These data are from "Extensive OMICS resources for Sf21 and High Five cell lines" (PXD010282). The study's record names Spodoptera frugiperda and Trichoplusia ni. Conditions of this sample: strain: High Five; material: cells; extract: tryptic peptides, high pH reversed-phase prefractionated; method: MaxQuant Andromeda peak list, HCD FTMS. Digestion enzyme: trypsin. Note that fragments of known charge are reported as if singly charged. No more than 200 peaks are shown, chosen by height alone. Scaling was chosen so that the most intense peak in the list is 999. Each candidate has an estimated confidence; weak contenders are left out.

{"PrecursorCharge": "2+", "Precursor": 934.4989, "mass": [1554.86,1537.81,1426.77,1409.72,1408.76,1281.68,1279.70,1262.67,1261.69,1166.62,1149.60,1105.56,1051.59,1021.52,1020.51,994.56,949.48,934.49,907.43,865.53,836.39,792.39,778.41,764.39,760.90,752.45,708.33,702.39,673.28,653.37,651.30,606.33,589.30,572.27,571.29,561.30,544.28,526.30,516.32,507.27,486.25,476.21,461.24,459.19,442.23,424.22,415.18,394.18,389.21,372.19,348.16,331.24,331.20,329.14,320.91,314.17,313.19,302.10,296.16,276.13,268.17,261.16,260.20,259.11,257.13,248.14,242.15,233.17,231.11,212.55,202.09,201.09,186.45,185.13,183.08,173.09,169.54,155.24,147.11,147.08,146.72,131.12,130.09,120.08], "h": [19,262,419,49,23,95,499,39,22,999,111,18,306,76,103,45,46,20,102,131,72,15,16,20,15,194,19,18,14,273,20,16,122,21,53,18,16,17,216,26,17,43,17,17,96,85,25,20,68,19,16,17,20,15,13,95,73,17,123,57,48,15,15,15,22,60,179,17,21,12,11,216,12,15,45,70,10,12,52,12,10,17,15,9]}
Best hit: EAIQFLN[+0.9840]GEIVHGQAIK
Estimated probability: 0.99
Other contenders: none in contention
Monoisotopic mass: 1866.9840 Da; Mass error: -0.4 ppm; Matched intensity: 82%; Bond coverage: 15 of 16; Source protein: RNA-binding protein lark isoform X1 (LOC113503671, A0A7E5WLF9); Protein positions: 55-71; Organism: Trichoplusia ni
Fragment assignments: [(1166.62, "y11"), (1279.70, "y12"), (1426.77, "y13"), (1051.59, "y10"), (653.37, "y6"), (1537.81, "y14-NH3"), (516.32, "y5"), (201.09, "b2"), (752.45, "y7"), (242.15, "internal IQ"), (865.53, "y8"), (296.16, "b3-H2O"), (589.30, "b5"), (1149.60, "y11-NH3"), (442.23, "b4"), (314.17, "b3"), (424.22, "b4-H2O"), (313.19, "internal AIQ"), (173.09, "a2"), (248.14, "internal QF-CO"), (276.13, "internal QF"), (571.29, "b5-H2O"), (147.11, "y1"), (1409.72, "b13"), (183.08, "b2-H2O"), (994.56, "y9"), (1262.67, "y12-NH3"), (1408.76, "y13-H2O"), (1261.69, "y12-H2O"), (257.13, "internal GQA"), (572.27, "b5-NH3"), (934.49, "precursor^2"), (394.18, "internal HGQA"), (561.30, "a5"), (302.10, "internal N[+0.9840]GE"), (233.17, "internal FL-CO"), (526.30, "y10^2"), (331.24, "y3"), (261.16, "internal FL"), (185.13, "internal AI"), (260.20, "y2"), (130.09, "y1-NH3"), (202.09, "b2 13C"), (120.08, "Imm-F")]